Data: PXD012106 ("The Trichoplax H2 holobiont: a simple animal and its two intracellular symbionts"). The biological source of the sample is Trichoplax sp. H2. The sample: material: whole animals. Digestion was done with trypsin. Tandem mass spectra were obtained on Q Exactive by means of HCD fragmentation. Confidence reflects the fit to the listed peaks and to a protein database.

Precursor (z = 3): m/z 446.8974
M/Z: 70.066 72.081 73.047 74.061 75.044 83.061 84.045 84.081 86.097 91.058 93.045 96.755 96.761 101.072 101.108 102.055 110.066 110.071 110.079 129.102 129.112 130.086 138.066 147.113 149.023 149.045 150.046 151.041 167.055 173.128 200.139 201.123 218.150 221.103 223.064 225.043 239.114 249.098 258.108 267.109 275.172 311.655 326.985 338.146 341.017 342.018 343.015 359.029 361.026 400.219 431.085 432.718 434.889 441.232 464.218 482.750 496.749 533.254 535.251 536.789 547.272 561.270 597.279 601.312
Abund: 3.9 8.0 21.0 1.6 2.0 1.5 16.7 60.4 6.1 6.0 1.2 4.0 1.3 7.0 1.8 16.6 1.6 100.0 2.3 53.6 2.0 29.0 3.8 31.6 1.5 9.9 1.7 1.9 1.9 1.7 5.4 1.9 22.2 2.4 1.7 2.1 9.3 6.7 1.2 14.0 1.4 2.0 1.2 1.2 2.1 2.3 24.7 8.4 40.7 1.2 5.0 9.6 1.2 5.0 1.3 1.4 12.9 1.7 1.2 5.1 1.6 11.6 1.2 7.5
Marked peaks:
y1: 147.11
y1^2: 74.06
y2: 218.15
y9^2: 536.79
y10^2: 601.31
b2: 267.11
b3: 338.15
b5^2: 311.66
b7^2: 432.72
b8^2: 496.75
b9^2: 561.27
y1-18: 129.10
y1-17: 130.09
y2-18: 200.14
y2-17: 201.12
b2-18: 249.10
a2: 239.11
internal EQ: 258.11
immonium E-18: 84.05
immonium K-17: 84.08
immonium L/I: 86.10
immonium Q: 101.07
immonium K: 101.11
immonium E: 102.06
immonium H: 110.07
immonium R: 129.11
Putative peptide: HEAQRLEQEAK
Probability correct: 99%
Elemental formula: C55H91N19O20; Precursor mass error: +1.2 ppm; Bond coverage: 8 of 10; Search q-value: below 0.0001; Observed mass: 1337.670 Da; Residues the ladder does not order: Q4-R5, L6-E7